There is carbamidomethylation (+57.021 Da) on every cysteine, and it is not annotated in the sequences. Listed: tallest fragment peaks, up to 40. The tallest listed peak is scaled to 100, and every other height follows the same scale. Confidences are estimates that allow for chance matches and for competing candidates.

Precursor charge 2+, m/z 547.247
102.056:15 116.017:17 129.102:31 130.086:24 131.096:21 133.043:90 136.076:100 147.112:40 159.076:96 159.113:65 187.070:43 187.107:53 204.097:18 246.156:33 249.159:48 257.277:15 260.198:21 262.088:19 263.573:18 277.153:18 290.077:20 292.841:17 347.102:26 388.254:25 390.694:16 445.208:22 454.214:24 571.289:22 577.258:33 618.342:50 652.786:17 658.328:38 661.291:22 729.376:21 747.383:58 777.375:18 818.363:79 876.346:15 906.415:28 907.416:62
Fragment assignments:
147.112,y1+
260.198,y2+
388.254,y3+
618.342,y5+
747.383,y6+
907.416,y7+
454.214,y7++
187.070,b2+
347.102,b3+
129.102,y1-H2O+
130.086,y1-NH3+
729.376,y6-H2O+
445.208,y7-H2O++
159.076,a2+
102.056,Imm-E
133.043,Imm-C(cam)
Interpretation: DACETEQLK, almost certain
Mods: only the fixed ones | Molecular formula: C43H72N12O19S | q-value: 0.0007 | Order not shown by the fragments: D1-A2, T5-E6

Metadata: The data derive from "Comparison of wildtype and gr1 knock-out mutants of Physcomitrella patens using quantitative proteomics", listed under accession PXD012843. Sample organism: Physcomitrium patens. The digest was prepared with trypsin. Fragment spectra were generated by HCD and measured on Q Exactive.